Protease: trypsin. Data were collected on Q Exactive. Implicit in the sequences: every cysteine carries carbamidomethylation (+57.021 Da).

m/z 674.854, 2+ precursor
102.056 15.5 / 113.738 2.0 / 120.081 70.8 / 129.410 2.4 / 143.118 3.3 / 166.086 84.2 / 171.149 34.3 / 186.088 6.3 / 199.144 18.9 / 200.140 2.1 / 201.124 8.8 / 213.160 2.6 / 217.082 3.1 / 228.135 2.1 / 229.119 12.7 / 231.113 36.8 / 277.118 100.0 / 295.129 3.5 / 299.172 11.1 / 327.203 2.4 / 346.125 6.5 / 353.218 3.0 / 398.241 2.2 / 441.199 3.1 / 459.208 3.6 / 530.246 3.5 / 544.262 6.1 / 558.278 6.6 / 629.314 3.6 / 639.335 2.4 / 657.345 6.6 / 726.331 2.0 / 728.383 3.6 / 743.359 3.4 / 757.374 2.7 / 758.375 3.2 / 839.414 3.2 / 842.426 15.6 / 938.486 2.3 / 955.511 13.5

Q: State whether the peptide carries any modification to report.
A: None to report.

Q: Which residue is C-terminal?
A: The residue is phenylalanine (F).

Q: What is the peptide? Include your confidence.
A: VVTDELANLVEF (near certain)

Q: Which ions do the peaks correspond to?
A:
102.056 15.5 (immonium E) / 113.738 2.0 (?) / 120.081 70.8 (immonium F) / 129.410 2.4 (?) / 143.118 3.3 (?) / 166.086 84.2 (y1) / 171.149 34.3 (a2) / 186.088 6.3 (internal AN) / 199.144 18.9 (b2) / 200.140 2.1 (internal NL-CO) / 201.124 8.8 (internal VT) / 213.160 2.6 (internal LV) / 217.082 3.1 (internal TD) / 228.135 2.1 (internal NL) / 229.119 12.7 (internal VE) / 231.113 36.8 (?) / 277.118 100.0 (y2-H2O) / 295.129 3.5 (y2) / 299.172 11.1 (internal LAN) / 327.203 2.4 (internal NLV) / 346.125 6.5 (internal TDE) / 353.218 3.0 (?) / 398.241 2.2 (internal ANLV) / 441.199 3.1 (?) / 459.208 3.6 (internal TDEL) / 530.246 3.5 (?) / 544.262 6.1 (b5) / 558.278 6.6 (?) / 629.314 3.6 (?) / 639.335 2.4 (b6-H2O) / 657.345 6.6 (b6) / 726.331 2.0 (?) / 728.383 3.6 (b7) / 743.359 3.4 (?) / 757.374 2.7 (?) / 758.375 3.2 (?) / 839.414 3.2 (?) / 842.426 15.6 (b8) / 938.486 2.3 (b9-NH3) / 955.511 13.5 (b9)

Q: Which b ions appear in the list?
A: b2, b5, b6, b7, b8 and b9.

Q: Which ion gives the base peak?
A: Assignment for m/z 277.118: y2-H2O, i.e. the last 2 residues (EF), charge 1+ after loss of water.